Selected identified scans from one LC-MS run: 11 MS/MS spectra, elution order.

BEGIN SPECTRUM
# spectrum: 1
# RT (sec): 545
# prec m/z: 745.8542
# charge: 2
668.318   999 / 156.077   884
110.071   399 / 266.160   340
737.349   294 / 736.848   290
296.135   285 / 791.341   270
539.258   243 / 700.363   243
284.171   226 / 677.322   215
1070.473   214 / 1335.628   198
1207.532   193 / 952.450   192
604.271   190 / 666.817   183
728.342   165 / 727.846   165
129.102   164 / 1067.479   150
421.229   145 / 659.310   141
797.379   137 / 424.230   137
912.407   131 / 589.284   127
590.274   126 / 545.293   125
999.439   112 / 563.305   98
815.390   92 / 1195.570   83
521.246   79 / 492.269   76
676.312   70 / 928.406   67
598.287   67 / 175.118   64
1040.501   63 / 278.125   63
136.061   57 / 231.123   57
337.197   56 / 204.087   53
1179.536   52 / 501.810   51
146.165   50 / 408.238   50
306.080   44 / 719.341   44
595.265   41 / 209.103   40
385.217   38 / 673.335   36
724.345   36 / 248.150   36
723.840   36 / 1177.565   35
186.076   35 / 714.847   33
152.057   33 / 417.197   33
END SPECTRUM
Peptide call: TGHKDHDHAAHKH 99%
Modifications: none
Formula: C62H91N25O19
Precursor neutral mass: 1489.694 Da
Labelled peaks: 110.071 Imm-H, 156.077 y1, 209.103 int. HA, 266.160 y2-H2O, 278.125 b3-H2O, 284.171 y2, 296.135 b3, 337.197 int. AHK, 408.238 int. AAHK, 417.197 int. HAAH, 421.229 y3, 424.230 b4, 492.269 y4, 521.246 b5-H2O, 539.258 b5, 563.305 y5, 589.284 y10-H2O^2, 595.265 b11-H2O^2, 598.287 y10^2, 604.271 b11^2, 659.310 b12-H2O^2, 666.817 y11^2, 668.318 b12^2, 676.312 b6, 700.363 y6, 736.848 parent-H2O^2, 737.349 parent-H2O^2+i, 791.341 b7, 797.379 y7-H2O, 815.390 y7, 928.406 b8, 952.450 y8, 999.439 b9, 1067.479 y9, 1070.473 b10, 1177.565 y10-H2O, 1179.536 a11, 1195.570 y10, 1207.532 b11, 1335.628 b12

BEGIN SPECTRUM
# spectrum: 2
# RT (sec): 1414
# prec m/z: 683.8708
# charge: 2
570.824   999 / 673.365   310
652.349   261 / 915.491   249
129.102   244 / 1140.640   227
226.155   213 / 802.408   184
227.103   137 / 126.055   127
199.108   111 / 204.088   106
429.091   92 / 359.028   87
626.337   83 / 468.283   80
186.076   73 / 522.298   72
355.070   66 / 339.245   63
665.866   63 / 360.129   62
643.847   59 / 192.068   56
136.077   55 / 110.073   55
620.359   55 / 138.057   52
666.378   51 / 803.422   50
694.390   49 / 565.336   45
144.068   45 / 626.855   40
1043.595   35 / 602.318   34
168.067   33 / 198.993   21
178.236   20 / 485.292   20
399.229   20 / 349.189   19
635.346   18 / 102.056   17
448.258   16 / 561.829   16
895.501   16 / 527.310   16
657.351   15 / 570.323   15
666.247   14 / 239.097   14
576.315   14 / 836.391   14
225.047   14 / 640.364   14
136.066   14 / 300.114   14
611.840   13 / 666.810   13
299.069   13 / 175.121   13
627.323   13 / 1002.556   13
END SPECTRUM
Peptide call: PEPKIEPQVSRS 99%
Modifications: none
Formula: C59H99N17O20
Precursor neutral mass: 1365.727 Da
Labelled peaks: 102.056 Imm-E, 199.108 a2, 226.155 int. PK, 227.103 b2, 349.189 y3, 448.258 y4, 468.283 int. EPKI, 522.298 y9^2, 565.336 b5, 570.824 y10^2, 576.315 y5, 626.337 y11-H2O^2, 635.346 y11^2, 673.365 y6, 802.408 y7, 915.491 y8, 1043.595 y9, 1140.640 y10

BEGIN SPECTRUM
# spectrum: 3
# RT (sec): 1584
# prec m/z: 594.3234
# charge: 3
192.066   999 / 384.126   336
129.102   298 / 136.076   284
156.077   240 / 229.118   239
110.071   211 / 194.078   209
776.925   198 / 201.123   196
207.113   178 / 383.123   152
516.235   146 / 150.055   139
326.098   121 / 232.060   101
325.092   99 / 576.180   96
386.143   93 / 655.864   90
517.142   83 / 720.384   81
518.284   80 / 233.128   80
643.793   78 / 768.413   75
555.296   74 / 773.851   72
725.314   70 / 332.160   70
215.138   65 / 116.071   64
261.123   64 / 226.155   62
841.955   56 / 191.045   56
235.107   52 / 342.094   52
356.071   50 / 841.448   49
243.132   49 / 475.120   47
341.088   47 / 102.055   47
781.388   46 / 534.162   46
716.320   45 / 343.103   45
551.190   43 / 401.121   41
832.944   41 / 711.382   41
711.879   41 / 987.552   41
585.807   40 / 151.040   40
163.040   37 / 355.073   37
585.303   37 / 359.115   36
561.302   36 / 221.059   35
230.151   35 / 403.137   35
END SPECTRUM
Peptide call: VELETKNNQTKLNLH 90%
Modifications: none
Formula: C76H129N23O26
Precursor neutral mass: 1779.948 Da
Labelled peaks: 102.055 Imm-E, 110.071 Imm-H, 156.077 y1, 201.123 a2, 229.118 b2, 518.284 y13^3, 561.302 y14^3, 655.864 y11^2, 711.382 y12-H2O^2, 711.879 y12-H2O^2+i, 720.384 y12^2, 768.413 y13-NH3^2, 776.925 y13^2, 841.448 y14^2, 841.955 y14^2+i

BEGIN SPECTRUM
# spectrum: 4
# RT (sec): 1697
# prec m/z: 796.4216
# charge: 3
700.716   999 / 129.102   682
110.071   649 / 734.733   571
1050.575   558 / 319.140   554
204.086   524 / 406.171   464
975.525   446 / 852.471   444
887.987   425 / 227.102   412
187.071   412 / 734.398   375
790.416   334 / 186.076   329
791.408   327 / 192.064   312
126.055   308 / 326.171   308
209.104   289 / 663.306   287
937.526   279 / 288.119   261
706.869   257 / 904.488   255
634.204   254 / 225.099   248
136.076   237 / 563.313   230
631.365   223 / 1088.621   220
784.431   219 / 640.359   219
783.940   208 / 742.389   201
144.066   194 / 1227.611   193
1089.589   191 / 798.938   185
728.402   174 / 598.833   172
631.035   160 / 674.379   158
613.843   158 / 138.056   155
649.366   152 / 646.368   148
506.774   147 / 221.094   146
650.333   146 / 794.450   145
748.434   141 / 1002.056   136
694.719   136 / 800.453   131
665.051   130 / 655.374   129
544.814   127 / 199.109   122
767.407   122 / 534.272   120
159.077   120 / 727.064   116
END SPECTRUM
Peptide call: ADTPEVAHAKAAHLALKSAVSHY 99%
Modifications: none
Formula: C106H167N31O32
Precursor neutral mass: 2386.243 Da
Labelled peaks: 110.071 Imm-H, 136.076 Imm-Y, 159.077 a2, 187.071 b2, 199.109 int. TP, 209.104 int. AH, 225.099 int. SH, 227.102 int. PE, 288.119 b3, 319.140 y2, 326.171 int. PEV, 406.171 y3, 544.814 y10^2, 650.333 b13^2, 663.306 y6, 700.716 y20^3, 706.869 b14^2, 734.398 y21^3, 734.733 y21^3+i, 742.389 b15^2, 748.434 y14^2, 783.940 y15^2, 790.416 parent-H2O^3, 791.408 y7, 798.938 b16^2, 852.471 y16^2, 887.987 y17^2, 904.488 y8, 937.526 y18^2, 975.525 y9, 1002.056 y19^2, 1050.575 y20^2, 1088.621 y10

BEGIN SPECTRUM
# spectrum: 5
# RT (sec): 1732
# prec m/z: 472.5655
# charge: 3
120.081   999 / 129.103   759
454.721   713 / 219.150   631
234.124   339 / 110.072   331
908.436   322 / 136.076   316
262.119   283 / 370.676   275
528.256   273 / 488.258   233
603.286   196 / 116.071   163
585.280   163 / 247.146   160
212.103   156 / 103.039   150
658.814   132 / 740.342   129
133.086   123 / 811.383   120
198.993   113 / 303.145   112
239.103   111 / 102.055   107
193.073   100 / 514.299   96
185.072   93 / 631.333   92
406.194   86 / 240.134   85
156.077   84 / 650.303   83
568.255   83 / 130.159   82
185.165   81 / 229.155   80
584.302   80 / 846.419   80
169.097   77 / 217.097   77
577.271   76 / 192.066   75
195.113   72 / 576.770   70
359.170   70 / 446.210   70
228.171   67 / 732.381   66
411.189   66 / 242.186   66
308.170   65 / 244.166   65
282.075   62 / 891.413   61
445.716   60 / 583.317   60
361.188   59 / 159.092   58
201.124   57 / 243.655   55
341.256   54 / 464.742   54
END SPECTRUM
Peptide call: VFNFPAHDGAARN 99%
Modifications: none
Formula: C63H90N20O18
Precursor neutral mass: 1414.675 Da
Labelled peaks: 110.072 Imm-H, 120.081 Imm-F, 169.097 int. PA, 219.150 a2, 234.124 int. FN-CO, 247.146 b2, 262.119 int. FN, 359.170 int. NFP, 361.188 b3, 370.676 y7^2, 406.194 y8^2, 445.716 y9-H2O^2, 446.210 y9-NH3^2, 454.721 y9^2, 488.258 y5, 528.256 y10^2, 576.770 y11-NH3^2, 577.271 y11-NH3^2+i, 585.280 y11^2, 603.286 y6, 650.303 y12-NH3^2, 658.814 y12^2, 740.342 y7, 811.383 y8, 891.413 y9-NH3, 908.436 y9

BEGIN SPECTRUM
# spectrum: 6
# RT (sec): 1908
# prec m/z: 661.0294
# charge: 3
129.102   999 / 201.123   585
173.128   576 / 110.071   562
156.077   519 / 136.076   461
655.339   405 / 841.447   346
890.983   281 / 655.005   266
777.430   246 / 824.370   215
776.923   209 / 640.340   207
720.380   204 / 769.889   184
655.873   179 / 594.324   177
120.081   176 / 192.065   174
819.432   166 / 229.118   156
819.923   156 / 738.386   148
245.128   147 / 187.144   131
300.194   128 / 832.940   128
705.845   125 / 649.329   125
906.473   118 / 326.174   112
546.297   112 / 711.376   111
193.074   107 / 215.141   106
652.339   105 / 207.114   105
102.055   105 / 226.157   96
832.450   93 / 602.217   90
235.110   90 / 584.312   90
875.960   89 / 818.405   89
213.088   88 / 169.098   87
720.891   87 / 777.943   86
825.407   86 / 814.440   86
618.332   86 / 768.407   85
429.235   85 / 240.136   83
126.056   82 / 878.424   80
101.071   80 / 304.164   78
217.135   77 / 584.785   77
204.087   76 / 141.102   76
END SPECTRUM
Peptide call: SLVELETKNNQTKLNLH 90%
Modifications: none
Formula: C85H145N25O29
Precursor neutral mass: 1980.066 Da
Labelled peaks: 101.071 Imm-Q, 102.055 Imm-E, 110.071 Imm-H, 156.077 y1, 173.128 a2, 201.123 b2, 240.136 y4-NH3^2, 300.194 b3, 429.235 b4, 594.324 y15^3, 711.376 y12-H2O^2, 720.380 y12^2, 768.407 y13-NH3^2, 776.923 y13^2, 777.430 y13^2+i, 832.450 y14-H2O^2, 832.940 y14-NH3^2, 841.447 y14^2, 890.983 y15^2

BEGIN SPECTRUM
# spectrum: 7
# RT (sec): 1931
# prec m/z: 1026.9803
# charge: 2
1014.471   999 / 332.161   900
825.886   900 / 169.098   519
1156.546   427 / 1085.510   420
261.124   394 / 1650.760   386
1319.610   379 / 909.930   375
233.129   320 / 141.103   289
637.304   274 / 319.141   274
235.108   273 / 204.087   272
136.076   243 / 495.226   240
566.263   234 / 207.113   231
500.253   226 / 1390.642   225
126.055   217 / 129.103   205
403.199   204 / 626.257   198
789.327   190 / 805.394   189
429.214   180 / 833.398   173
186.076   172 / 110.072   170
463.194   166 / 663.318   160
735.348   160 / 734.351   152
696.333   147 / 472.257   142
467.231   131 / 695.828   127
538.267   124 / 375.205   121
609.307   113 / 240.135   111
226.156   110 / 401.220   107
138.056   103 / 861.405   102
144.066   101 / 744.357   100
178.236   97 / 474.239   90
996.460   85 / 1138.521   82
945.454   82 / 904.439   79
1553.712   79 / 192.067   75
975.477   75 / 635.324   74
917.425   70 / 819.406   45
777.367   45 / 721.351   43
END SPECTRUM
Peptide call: YAPAPYAYAAPKYYGSHY 99%
Modifications: none
Formula: C101H129N21O26
Precursor neutral mass: 2051.946 Da
Labelled peaks: 110.072 Imm-H, 136.076 Imm-Y, 141.103 int. AP-CO, 169.098 int. AP, 207.113 a2, 226.156 int. PK, 233.129 int. PY-CO, 235.108 b2, 240.135 int. APA, 261.124 int. PY, 319.141 y2, 332.161 b3, 375.205 a4, 403.199 b4, 429.214 int. PAPY, 463.194 y4, 472.257 a5, 495.226 int. PYAY, 500.253 b5, 566.263 int. PYAYA, 609.307 int. PKYYG, 626.257 y5, 635.324 a6, 637.304 int. PYAYAA, 663.318 b6, 695.828 y12^2, 696.333 int. PKYYGS, 734.351 b7, 777.367 y13^2, 789.327 y6, 825.886 y14^2, 861.405 y15^2, 909.930 y16^2, 917.425 y7, 945.454 y17^2, 996.460 y8-H2O, 1014.471 y8, 1085.510 y9, 1156.546 y10, 1319.610 y11, 1390.642 y12, 1553.712 y13, 1650.760 y14

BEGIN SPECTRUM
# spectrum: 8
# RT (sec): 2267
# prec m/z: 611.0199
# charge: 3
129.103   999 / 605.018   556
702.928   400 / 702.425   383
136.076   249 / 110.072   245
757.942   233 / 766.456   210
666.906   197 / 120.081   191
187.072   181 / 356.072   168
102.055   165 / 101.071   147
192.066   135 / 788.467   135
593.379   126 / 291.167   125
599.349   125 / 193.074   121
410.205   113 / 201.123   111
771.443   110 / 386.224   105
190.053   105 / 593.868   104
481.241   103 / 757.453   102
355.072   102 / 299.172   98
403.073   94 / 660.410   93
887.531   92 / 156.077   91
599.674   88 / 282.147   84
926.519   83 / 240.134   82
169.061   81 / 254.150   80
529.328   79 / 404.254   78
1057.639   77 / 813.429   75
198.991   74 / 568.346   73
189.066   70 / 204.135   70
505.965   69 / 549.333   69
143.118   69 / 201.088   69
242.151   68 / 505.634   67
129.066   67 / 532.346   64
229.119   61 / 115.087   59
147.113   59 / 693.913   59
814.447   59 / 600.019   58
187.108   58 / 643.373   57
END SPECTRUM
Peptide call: EGLQAFKGLVQQKLSGK 99%
Modifications: none
Formula: C82H139N23O24
Precursor neutral mass: 1830.038 Da
Labelled peaks: 101.071 Imm-Q, 102.055 a1, 120.081 Imm-F, 129.103 y1-H2O, 147.113 y1, 169.061 b2-H2O, 187.072 b2, 187.108 y2-NH3, 201.123 int. LS, 204.135 y2, 242.151 int. LQ, 282.147 b3-H2O, 291.167 y3, 299.172 int. GLQ, 386.224 y7-NH3^2, 404.254 y4, 410.205 b4-H2O, 481.241 b5-H2O, 529.328 y10^2, 532.346 y5, 593.379 y11^2, 605.018 parent-H2O^3, 643.373 y6-NH3, 660.410 y6, 666.906 y12^2, 693.913 y13-NH3^2, 702.425 y13^2, 702.928 y13^2+i, 757.453 y14-H2O^2, 757.942 y14-NH3^2, 766.456 y14^2, 771.443 y7-NH3, 788.467 y7, 813.429 b8-H2O, 887.531 y8, 926.519 b9-H2O, 1057.639 y10

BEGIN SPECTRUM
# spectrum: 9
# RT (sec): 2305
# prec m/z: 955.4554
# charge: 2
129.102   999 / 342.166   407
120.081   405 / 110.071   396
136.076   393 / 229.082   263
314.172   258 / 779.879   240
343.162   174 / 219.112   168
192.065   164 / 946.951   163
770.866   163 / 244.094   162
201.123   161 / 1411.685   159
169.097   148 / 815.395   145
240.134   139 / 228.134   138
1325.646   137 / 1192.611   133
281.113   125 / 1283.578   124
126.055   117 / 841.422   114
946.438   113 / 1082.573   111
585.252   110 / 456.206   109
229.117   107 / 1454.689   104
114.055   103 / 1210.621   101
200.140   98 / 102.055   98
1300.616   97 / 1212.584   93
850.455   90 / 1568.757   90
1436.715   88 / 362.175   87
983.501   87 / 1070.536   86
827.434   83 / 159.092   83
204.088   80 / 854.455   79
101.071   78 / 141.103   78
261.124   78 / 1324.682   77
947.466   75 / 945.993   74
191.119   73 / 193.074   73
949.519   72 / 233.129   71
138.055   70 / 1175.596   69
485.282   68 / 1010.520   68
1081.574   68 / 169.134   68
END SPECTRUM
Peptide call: (+42.01)-ADLNEDQVERAKFAFD 99%
Modifications: acetylation on the N-terminus
Formula: C83H124N22O30
Precursor neutral mass: 1908.896 Da
Labelled peaks: 101.071 Imm-Q, 102.055 Imm-E, 114.055 b1, 120.081 Imm-F, 191.119 int. FA-CO, 200.140 int. AK, 201.123 int. DL-CO, 219.112 int. FA, 228.134 int. LN, 229.082 b2, 229.117 int. DL, 244.094 int. NE, 281.113 y2, 314.172 a3, 342.166 b3, 343.162 int. DLN, 456.206 b4, 485.282 int. ERAK, 585.252 b5, 770.866 b13-H2O^2, 779.879 b13^2, 815.395 b14^2, 841.422 y14^2, 854.455 y7, 946.438 parent-H2O^2, 983.501 y8, 1082.573 y9, 1192.611 y10-H2O, 1210.621 y10, 1283.578 b11, 1325.646 y11, 1411.685 b12, 1454.689 y12

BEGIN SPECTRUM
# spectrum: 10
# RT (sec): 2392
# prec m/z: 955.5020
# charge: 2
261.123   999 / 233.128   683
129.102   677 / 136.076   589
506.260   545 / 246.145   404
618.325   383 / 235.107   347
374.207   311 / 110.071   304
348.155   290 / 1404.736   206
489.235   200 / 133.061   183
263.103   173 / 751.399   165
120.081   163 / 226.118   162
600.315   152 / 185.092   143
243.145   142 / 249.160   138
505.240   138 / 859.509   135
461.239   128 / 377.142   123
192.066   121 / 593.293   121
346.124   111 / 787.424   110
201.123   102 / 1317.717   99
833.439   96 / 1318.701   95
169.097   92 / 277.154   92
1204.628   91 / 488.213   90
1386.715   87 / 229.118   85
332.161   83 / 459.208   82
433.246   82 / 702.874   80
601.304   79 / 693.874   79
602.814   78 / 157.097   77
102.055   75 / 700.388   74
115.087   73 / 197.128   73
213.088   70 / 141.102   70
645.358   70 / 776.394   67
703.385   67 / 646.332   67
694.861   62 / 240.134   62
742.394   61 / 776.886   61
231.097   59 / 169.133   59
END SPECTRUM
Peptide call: DFNKIKITEDISPYIN 99%
Modifications: none
Formula: C87H136N20O28
Precursor neutral mass: 1908.989 Da
Labelled peaks: 102.055 Imm-E, 120.081 Imm-F, 133.061 y1, 136.076 Imm-Y, 157.097 int. SP-CO, 185.092 int. SP, 201.123 int. IS, 213.088 int. TE-H2O, 229.118 y2-NH3, 231.097 int. TE, 233.128 int. PY-CO, 235.107 a2, 243.145 int. NK, 246.145 y2, 249.160 int. YI-CO, 261.123 int. PY, 263.103 b2, 277.154 int. YI, 346.124 int. TED, 348.155 int. SPY, 374.207 int. PYI, 377.142 b3, 459.208 int. ITED, 461.239 int. ISPY, 488.213 b4-NH3, 489.235 y4-NH3, 505.240 b4, 506.260 y4, 593.293 y5, 600.315 b5-H2O, 601.304 b5-NH3, 602.814 b10^2, 618.325 b5, 693.874 b12-H2O^2, 702.874 b12^2, 703.385 y12^2, 742.394 b13-H2O^2, 751.399 b13^2, 859.509 b7, 1204.628 b10, 1386.715 b12-H2O, 1404.736 b12

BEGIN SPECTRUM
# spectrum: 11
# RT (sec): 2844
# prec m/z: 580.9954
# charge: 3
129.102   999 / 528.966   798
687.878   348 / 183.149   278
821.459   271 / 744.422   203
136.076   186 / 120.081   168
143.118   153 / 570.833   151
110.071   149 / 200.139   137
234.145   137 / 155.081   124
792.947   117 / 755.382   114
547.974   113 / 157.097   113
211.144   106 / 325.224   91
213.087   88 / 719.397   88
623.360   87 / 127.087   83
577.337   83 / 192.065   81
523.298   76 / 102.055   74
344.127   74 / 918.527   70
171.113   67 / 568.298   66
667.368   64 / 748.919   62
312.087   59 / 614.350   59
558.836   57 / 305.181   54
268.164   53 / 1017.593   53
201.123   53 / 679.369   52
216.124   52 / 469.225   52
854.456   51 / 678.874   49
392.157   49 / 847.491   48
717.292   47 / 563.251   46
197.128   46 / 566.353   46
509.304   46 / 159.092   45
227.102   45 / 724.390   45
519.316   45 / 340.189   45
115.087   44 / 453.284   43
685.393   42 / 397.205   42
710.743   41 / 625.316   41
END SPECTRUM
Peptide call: VGPIEEVVAKAETLAKS 99%
Modifications: none
Formula: C77H133N19O26
Precursor neutral mass: 1739.964 Da
Labelled peaks: 102.055 Imm-E, 127.087 int. GP-CO, 129.102 a2, 143.118 int. VA-CO, 155.081 int. GP, 157.097 b2, 171.113 int. VA, 183.149 int. PI-CO, 200.139 int. AK, 201.123 y4-NH3^2, 211.144 int. PI, 234.145 y2, 268.164 int. GPI, 305.181 y3, 340.189 int. PIE, 509.304 y10^2, 519.316 y5, 528.966 y15^3, 547.974 y16^3, 558.836 y11^2, 568.298 int. PIEEV, 614.350 y12-H2O^2, 623.360 y12^2, 625.316 b6, 667.368 int. PIEEVV, 678.874 y13-H2O^2, 679.369 y13-NH3^2, 687.878 y13^2, 719.397 y7, 724.390 b7, 744.422 y14^2, 792.947 y15^2, 821.459 y16^2, 847.491 y8, 918.527 y9, 1017.593 y10

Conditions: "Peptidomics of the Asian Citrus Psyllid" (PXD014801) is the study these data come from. The biological material was derived from Diaphorina citri. Digestion enzyme: none used. What were the spectra measured on? Orbitrap Fusion Lumos.